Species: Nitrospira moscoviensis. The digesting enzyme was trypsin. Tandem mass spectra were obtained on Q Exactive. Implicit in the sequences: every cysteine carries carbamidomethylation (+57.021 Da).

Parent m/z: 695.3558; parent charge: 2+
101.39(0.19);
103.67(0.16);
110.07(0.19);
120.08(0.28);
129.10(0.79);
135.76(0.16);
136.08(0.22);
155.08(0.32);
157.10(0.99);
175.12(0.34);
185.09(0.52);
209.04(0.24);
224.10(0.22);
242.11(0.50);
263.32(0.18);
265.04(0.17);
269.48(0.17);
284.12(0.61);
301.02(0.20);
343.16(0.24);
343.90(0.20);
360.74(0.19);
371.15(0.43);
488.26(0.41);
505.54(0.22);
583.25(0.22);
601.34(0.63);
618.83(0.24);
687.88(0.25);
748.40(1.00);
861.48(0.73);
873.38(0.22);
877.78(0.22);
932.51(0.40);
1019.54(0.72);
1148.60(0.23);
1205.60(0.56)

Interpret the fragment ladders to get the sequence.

With a charge of 2+, the precursor at m/z 695.3558 amounts to 1388.697 Da as a neutral molecule.

y series, reading in from the C-terminus, initial value water plus a proton (19.018):
y1 175.12: +156.10 = R
y? 488.26: +313.14 = residues left unassigned
y? 601.34: +113.08 = L/I
y? 748.40: +147.06 = F
y? 861.48: +113.08 = L/I
y? 932.51: +71.03 = A
y? 1148.60: +216.09 = maybe D + T, or E + S; order not shown
From the last y ion to the intact peptide (MH+): 241.10 = residues left unassigned

Here is the b series, read from the N-terminus and starting from a proton (1.007):
b2 185.09: +184.08 = maybe P + S; order not shown
b3 242.11: +57.02 = G
b4 371.15: +129.04 = E

Joining the ladders at b 371.15 and y 932.51: 87.05 = S

Putting the steps together: [gap 184.08]GESALFL[gap 313.14]R. This is not a full sequence. Leu and Ile weigh the same, so both are written L.

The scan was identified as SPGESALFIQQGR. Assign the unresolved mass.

184.08: SP, 184.085 by calculation
313.14: QQG, 313.139 by calculation
Whole peptide: calculated 1388.705 Da, measured 1388.697.

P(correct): 0.99
Explained peaks:
748.40: y6
157.10: a2
861.48: y7
601.34: y5
284.12: internal-PGE
185.09: b2
242.11: b3
371.15: b4
488.26: y4
932.51: y8
175.12: y1
155.08: internal-PG
120.08: imm F
343.16: a4
1148.60: y10
224.10: b3-18